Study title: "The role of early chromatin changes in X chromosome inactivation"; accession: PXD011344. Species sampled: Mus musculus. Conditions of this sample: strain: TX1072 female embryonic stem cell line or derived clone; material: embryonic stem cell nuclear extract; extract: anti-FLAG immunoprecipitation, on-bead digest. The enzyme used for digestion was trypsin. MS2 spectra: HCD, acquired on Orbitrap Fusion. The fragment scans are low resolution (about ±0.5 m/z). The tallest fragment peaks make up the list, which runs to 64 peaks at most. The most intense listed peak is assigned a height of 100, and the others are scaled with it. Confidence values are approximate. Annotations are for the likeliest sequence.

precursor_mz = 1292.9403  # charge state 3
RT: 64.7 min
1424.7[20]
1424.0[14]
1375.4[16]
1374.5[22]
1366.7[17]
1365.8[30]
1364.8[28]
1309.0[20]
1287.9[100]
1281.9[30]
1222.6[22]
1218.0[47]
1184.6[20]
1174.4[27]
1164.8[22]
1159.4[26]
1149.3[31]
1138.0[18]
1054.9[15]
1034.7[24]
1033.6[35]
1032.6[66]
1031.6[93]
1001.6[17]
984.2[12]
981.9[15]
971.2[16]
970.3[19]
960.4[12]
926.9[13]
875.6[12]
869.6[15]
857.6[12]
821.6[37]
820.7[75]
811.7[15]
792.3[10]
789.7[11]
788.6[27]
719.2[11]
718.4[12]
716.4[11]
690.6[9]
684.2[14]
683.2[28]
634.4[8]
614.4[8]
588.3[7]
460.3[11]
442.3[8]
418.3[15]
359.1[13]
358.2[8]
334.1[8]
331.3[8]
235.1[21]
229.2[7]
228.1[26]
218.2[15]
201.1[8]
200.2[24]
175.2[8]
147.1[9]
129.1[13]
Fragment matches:
y1	147.1
y2	218.2
y3	331.3
y4	418.3
y10	1031.6
y12²⁺	634.4
y13	1364.8
y13²⁺	683.2
y16²⁺	811.7
y18²⁺	926.9
b2	228.1
b3	359.1
b4	460.3
b5	588.3
b6	716.4
b13²⁺	792.3
b24²⁺	1374.5
b25²⁺	1424.0
b26³⁺	981.9
y1-H2O	129.1
b4-H2O	442.3
a2 or y2-H2O	200.2
y19²⁺ or b16²⁺	970.3
y29³⁺ or b18-H2O²⁺	1054.9
y10 iso1	1032.6
Suggested sequence: NIMTQQKDSFEMEEVQSTEGEAPHVPATCQLSLAK
Certainty: confident, 99%
Modifications: none | Formula: C163H262N44O59S3 | Calculated monoisotopic mass: 3875.8016 Da | Precursor error: -0.6 ppm | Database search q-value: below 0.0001 | Protein: Protein ITPRID2 (Itprid2, Q922B9) | Organism: Mus musculus | Observed mass: 3875.799 Da